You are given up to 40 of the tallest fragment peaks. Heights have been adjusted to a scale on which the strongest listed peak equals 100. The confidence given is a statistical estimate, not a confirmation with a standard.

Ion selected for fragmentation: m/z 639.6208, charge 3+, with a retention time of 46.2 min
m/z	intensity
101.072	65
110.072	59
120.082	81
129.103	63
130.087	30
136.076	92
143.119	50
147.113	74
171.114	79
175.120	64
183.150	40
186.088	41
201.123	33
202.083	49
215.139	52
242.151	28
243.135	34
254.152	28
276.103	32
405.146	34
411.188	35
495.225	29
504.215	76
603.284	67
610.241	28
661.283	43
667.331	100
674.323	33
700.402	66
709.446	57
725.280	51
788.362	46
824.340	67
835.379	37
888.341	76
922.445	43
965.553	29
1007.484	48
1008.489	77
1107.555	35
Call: M(+15.99)QEVVANLQYDDGSGM(+15.99)K, probability 0.99
Mods: oxidation on M1 and oxidation on M16; Mass error: +5.9 ppm; Share of listed intensity explained: 45%; Cleavages seen: 10 of 16; Source protein: DNA damage-binding protein 1 (DDB1, Q16531); Location: 1105-1121; Measured neutral mass: 1915.841 Da; Stretches of unproven order: M1-Q2, L8-Q9, G13-M16
Identified fragments: immonium Q at 101.072, y1-H2O at 129.103, y1-NH3 at 130.087, immonium Y at 136.076, y1 at 147.113, internal GSG at 202.083, b2 at 276.103, b3 at 405.146, y5 at 495.225, b4 at 504.215, b5 at 603.284, y7-CH4SO at 661.283, b6 at 674.323, y7 at 725.280, b7 at 788.362, y8-CH4SO at 824.340, y8 at 888.341

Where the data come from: Sample source (organism): Homo sapiens. The digesting enzyme was trypsin. Run on Q Exactive HF, fragmented with HCD.